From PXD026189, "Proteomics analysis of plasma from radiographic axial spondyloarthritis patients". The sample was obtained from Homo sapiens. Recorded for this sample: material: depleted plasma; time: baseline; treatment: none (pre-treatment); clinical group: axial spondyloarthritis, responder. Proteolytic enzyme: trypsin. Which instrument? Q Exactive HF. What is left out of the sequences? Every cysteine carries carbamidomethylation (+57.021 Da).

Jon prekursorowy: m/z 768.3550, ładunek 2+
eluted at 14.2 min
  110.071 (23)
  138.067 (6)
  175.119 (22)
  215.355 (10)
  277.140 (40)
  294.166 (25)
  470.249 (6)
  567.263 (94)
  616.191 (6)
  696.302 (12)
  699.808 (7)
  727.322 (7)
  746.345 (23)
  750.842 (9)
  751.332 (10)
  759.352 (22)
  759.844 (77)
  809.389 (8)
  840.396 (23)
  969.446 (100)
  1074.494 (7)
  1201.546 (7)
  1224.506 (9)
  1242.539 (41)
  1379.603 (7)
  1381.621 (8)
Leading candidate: HRTGDEITYQCR (99%)
PTMs: only the fixed ones
Theoretical neutral mass: 1534.6947 Da
Mass error: +0.5 ppm
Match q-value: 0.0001
Source protein: Complement factor H (CFH, P08603)
Protein positions: 284-295
Order not shown by the fragments: H1-R2, T3-D5, T8-Q10
Peaks accounted for:
y1: 175.119
y5: 727.322
y6: 840.396
y7: 969.446
y10: 1242.539
b2: 294.166
b5: 567.263
b6: 696.302
b7: 809.389
b10: 1201.546
y11-NH3: 1381.621
b2-NH3: 277.140
prec-H2O++: 759.352
prec-NH3++: 759.844
Imm-H: 110.071